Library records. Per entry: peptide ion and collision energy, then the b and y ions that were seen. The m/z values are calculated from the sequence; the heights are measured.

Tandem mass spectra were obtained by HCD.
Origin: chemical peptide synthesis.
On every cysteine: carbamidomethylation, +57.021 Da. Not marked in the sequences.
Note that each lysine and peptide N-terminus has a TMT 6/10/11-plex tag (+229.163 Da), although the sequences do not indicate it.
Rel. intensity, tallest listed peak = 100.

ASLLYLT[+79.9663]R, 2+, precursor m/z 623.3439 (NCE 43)
175.119, 41.0 "y1"
301.207, 24.0 "b1"
388.239, 46.0 "b2"
501.323, 96.0 "b3"
614.407, 100.0 "b4"
777.471, 29.0 "b5"
890.555, 2.0 "b6"

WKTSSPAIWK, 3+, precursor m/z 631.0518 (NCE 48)
376.276, 100.0 "y1"
387.257, 18.0 "b2^2+"
416.250, 37.0 "b1"
437.781, 15.0 "b3^2+"
481.297, 31.0 "b4^2+"
509.300, 2.0 "y7^2+"
524.813, 37.0 "b5^2+"
562.355, 85.0 "y2"
573.340, 5.0 "b6^2+"
608.858, 17.0 "b7^2+"
675.439, 21.0 "y3"
746.476, 9.0 "y4"
773.507, 11.0 "b2"
843.529, 16.0 "y5"
874.555, 5.0 "b3"
961.587, 5.0 "b4"
1017.593, 3.0 "y7"
1048.619, 5.0 "b5"
1118.641, 2.0 "y8"
1216.709, 4.0 "b7"

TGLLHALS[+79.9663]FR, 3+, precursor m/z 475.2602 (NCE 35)
175.119, 10.0 "y1"
322.187, 17.0 "y2"
331.218, 2.0 "b1"
376.237, 36.0 "b5^2+"
388.239, 14.0 "b2"
405.687, 4.0 "y6^2+"
411.755, 13.0 "b6^2+"
468.297, 1.0 "b7^2+"
501.323, 80.0 "b3"
614.407, 100.0 "b4"
673.307, 2.0 "y5"
751.466, 1.0 "b5"

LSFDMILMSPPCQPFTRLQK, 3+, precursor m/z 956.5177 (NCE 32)
343.254, 25.0 "b1"
376.276, 12.5 "y1"
430.286, 12.5 "b2"
504.334, 4.2 "y2"
559.848, 8.3 "y7^2+"
577.355, 8.3 "b3"
617.418, 4.2 "y3"
692.382, 45.8 "b4"
752.419, 8.3 "y10^2+"
800.945, 100.0 "y11^2+"
823.422, 29.2 "b5"
844.461, 33.3 "y12^2+"
909.981, 20.8 "y13^2+"
936.506, 37.5 "b6"
966.523, 20.8 "y14^2+"
1023.065, 8.3 "y15^2+"
1049.590, 20.8 "b7"
1088.586, 16.7 "y16^2+"
1118.688, 8.3 "y7"
1180.631, 12.5 "b8"
1267.663, 16.7 "b9"
1503.830, 4.2 "y10"
1600.883, 4.2 "y11"

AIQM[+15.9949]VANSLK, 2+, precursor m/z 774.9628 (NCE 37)
301.207, 100.0 "b1"
376.276, 71.9 "y1"
414.291, 73.7 "b2"
489.360, 28.1 "y2"
542.350, 68.4 "b3"
576.392, 31.6 "y3"
689.385, 15.8 "b4"
690.435, 36.8 "y4"
761.472, 59.7 "y5"
788.454, 8.8 "b5"
859.491, 5.3 "b6"
860.540, 28.1 "y6"
973.534, 3.5 "b7"
1007.576, 3.5 "y7"
1060.566, 3.5 "b8"
1135.634, 3.5 "y8"
1173.650, 1.8 "b9"
1248.718, 1.8 "y9"

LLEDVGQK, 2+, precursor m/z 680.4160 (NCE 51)
343.254, 100.0 "b1"
376.276, 27.0 "y1"
456.338, 27.0 "b2"
504.334, 6.0 "y2"
561.356, 15.0 "y3"
585.381, 18.0 "b3"
660.424, 7.0 "y4"
700.408, 52.0 "b4"
775.451, 1.0 "y5"
799.476, 2.0 "b5"
856.498, 1.0 "b6"

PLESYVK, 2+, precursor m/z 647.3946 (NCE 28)
376.276, 86.0 "y1"
440.307, 50.0 "b2"
475.344, 36.0 "y2"
569.350, 100.0 "b3"
656.382, 26.0 "b4"
725.440, 80.0 "y4"
819.445, 25.0 "b5"
854.482, 34.0 "y5"
918.513, 26.0 "b6"
967.566, 9.0 "y6"

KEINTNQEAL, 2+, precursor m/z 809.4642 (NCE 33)
132.102, 2.0 "y1"
203.139, 2.0 "y2"
460.240, 1.0 "y4"
522.826, 6.0 "b5^2+"
579.848, 19.0 "b6^2+"
587.428, 3.0 "b1"
643.877, 45.0 "b7^2+"
708.398, 100.0 "b8^2+"
716.471, 4.0 "b2"
743.917, 54.0 "b9^2+"
829.555, 3.0 "b3"
943.598, 3.0 "b4"
1044.645, 2.0 "b5"
1158.688, 5.0 "b6"
1286.747, 2.0 "b7"

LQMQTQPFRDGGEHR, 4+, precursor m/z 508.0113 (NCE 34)
175.119, 14.0 "y1"
278.135, 2.0 "y5^2+"
312.178, 17.0 "y2"
343.254, 11.0 "b1"
357.509, 4.0 "y9^3+"
413.699, 1.0 "y7^2+"
471.313, 57.0 "b2"
487.234, 4.0 "y8^2+"
535.760, 100.0 "y9^2+"
555.263, 4.0 "y5"
599.789, 14.0 "y10^2+"
602.353, 24.0 "b3"
650.313, 35.0 "y11^2+"
670.290, 2.0 "y6"
714.342, 6.0 "y12^2+"
730.412, 9.0 "b4"
779.863, 1.0 "y13^2+"
831.460, 3.0 "b5"

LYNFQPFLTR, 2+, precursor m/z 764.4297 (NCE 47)
175.119, 91.0 "y1"
276.167, 15.0 "y2"
343.254, 87.0 "b1"
389.251, 8.0 "y3"
506.318, 45.0 "b2"
536.319, 3.0 "y4"
620.361, 100.0 "b3"
633.372, 21.0 "y5"
761.430, 3.0 "y6"
767.429, 27.0 "b4"
895.488, 18.0 "b5"
908.499, 4.0 "y7"
1022.542, 4.0 "y8"
1139.609, 1.0 "b7"
1185.605, 3.0 "y9"

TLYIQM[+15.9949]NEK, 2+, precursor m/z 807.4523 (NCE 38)
331.218, 77.8 "b1"
376.276, 52.8 "y1"
444.302, 83.3 "b2"
505.318, 16.7 "y2"
607.365, 100.0 "b3"
619.361, 30.6 "y3"
720.449, 50.0 "b4"
848.508, 30.6 "b5"
894.455, 5.6 "y5"
1007.539, 2.8 "y6"